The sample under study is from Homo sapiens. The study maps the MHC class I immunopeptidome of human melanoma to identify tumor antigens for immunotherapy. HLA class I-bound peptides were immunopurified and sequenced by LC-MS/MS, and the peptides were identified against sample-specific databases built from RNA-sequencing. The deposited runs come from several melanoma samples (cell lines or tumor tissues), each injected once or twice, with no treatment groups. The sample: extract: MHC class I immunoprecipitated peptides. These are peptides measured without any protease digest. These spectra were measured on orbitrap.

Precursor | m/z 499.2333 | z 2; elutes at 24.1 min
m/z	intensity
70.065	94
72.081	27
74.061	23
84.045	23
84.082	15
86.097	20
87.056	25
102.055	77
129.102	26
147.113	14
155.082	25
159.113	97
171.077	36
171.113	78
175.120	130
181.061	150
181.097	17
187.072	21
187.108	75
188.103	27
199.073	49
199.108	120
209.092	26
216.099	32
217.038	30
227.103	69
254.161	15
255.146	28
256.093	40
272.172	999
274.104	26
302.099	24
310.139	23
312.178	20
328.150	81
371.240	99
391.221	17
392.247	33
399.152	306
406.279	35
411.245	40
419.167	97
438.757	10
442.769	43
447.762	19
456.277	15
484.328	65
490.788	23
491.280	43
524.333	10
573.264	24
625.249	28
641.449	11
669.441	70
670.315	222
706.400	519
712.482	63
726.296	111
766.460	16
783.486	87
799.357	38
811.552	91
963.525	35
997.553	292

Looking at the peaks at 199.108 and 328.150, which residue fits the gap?
The distance between the peaks is 129.042, which fits the residue mass of glutamate (E), 129.043.

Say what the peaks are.
y1 at 175.120; y2 at 272.172; y5 at 573.264; y6 at 670.315; y7 at 799.357; b2 at 199.108; b3 at 328.150; b7 at 726.296; y2-H2O at 254.161; y2-NH3 at 255.146; b2-H2O at 181.097; b3-H2O at 310.139; a1 at 74.061; a2 at 171.113; int(GED) at 302.099; int(PGED) at 399.152; int(PEPGED) at 625.249; immonium P at 70.065; immonium E-H2O at 84.045; immonium E at 102.055

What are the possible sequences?
TPEPGEDPR (0.99)
Apparently also in the isolation window: NTNGKIPVR [z=2] - b2 at 216.099; y3 at 371.240; y4 at 484.328; y6 at 669.441; y7 at 783.486